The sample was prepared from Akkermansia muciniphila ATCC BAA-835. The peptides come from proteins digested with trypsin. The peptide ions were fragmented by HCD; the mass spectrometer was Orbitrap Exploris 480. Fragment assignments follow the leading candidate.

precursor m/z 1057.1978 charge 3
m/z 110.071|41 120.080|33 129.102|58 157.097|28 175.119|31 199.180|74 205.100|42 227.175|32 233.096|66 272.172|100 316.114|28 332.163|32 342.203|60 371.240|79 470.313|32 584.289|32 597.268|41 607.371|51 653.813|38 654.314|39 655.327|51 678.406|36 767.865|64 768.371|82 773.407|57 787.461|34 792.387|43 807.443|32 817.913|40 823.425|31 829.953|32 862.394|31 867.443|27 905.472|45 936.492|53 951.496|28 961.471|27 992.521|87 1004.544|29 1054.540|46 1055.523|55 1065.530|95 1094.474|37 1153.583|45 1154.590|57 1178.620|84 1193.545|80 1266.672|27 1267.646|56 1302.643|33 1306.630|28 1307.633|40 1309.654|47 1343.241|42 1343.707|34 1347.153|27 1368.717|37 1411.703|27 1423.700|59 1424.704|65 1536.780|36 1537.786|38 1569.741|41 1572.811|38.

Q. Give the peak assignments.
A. 110.071 imm. H, 175.119 y1+, 199.180 internal-LL-CO, 205.100 a2+, 227.175 internal-LL, 233.096 b2+, 272.172 y2+, 332.163 b3+, 342.203 internal-EVL, 371.240 y3+, 470.313 y4+, 597.268 b11++, 607.371 y5+, 653.813 b12++, 654.314 b12++ isotope, 655.327 y11++, 678.406 y6+, 767.865 b14++, 768.371 b14++ isotope, 807.443 y7+, 867.443 y15-NH3++, 936.492 y8+, 1065.530 y9+, 1094.474 b10+, 1178.620 y10+, 1193.545 b11+, 1306.630 b12+, 1307.633 b12+ isotope, 1309.654 y11+, 1423.700 y12+, 1424.704 y12+ isotope, 1536.780 y13+, 1537.786 y13+ isotope

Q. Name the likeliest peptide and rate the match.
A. TMVSDKTSDEVLLDVLNMLEEEAHVVPR (confident)

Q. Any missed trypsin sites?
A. missed=1; after K6.

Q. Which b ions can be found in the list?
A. b2, b3, b10, b11, b12 and b14.